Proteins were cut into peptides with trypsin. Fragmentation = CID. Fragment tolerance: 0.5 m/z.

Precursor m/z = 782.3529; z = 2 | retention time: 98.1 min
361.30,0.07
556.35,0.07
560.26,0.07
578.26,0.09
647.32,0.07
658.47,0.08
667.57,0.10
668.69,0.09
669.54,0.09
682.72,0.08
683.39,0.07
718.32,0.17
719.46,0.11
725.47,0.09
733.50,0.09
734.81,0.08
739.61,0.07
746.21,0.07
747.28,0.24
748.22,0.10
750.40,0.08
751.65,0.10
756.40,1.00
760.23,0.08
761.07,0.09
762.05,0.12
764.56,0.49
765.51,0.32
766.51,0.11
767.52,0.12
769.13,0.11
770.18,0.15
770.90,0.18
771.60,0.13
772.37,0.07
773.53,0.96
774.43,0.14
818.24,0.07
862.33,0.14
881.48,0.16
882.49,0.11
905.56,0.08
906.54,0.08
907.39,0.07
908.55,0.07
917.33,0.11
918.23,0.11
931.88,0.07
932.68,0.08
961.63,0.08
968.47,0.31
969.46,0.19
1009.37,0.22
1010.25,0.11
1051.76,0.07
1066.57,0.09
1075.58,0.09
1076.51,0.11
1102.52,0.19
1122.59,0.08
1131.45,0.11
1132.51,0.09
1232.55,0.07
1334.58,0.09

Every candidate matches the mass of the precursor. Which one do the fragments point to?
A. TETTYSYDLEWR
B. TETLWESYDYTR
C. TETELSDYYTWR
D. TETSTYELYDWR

Pick A, TETTYSYDLEWR. Counting the matched b and y ions gives 9 for A, 5 for B, 4 for C and 5 for D.

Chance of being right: 99%
Ion assignments:
m/z 361.30: y2
m/z 578.26: b5-H2O
m/z 658.47: y10-H2O(2+)
m/z 667.57: y10(2+)
m/z 683.39: b6
m/z 718.32: y5
m/z 773.53: parent-H2O(2+)
m/z 881.48: y6
m/z 882.49: y6 13C
m/z 968.47: y7
m/z 969.46: y7 13C
m/z 1131.45: y8
m/z 1132.51: y8 13C
m/z 1232.55: y9